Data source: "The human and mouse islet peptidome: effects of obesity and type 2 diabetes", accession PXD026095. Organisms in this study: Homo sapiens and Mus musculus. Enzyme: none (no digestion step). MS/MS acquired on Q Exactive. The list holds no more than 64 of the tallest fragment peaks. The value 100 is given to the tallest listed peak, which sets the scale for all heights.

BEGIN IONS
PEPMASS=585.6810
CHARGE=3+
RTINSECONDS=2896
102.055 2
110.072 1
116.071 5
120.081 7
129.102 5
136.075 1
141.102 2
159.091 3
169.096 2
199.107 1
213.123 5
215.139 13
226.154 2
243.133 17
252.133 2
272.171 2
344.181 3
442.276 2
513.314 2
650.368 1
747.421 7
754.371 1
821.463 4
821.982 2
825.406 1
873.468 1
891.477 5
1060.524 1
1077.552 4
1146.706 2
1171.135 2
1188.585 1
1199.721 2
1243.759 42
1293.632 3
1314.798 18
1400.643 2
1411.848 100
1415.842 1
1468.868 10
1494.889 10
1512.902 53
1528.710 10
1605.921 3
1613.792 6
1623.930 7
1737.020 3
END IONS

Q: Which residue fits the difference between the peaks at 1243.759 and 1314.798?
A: The match is alanine (A): gap 71.039, residue mass 71.037.

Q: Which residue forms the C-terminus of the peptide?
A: Residue: proline (P).

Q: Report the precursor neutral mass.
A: The calculation (m/z − 1.00728) × 3 returns 1754.021 Da.

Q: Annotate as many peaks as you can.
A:
| m/z | ion |
|---|---|
| 116.071 | y1 +P |
| 213.123 | y2 +P |
| 1146.706 | y10 |
| 1243.759 | y11 +P |
| 1314.798 | y12 +A |
| 1411.848 | y13 +P |
| 1512.902 | y14 +T |
| 243.133 | b2 +LE |
| 344.181 | b3 +T |
| 1494.889 | y14-H2O |
| 1623.930 | y15-H2O |
| 215.139 | a2 |
| 141.102 | internal PA-CO |
| 169.096 | internal PA |
| 199.107 | internal TP |
| 102.055 | immonium E |

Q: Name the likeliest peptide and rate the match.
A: LETPAPQVPARRLLPP - secure

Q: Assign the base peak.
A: The ion y13 accounts for m/z 1411.848: the last 13 residues (PAPQVPARRLLPP), charge 1+.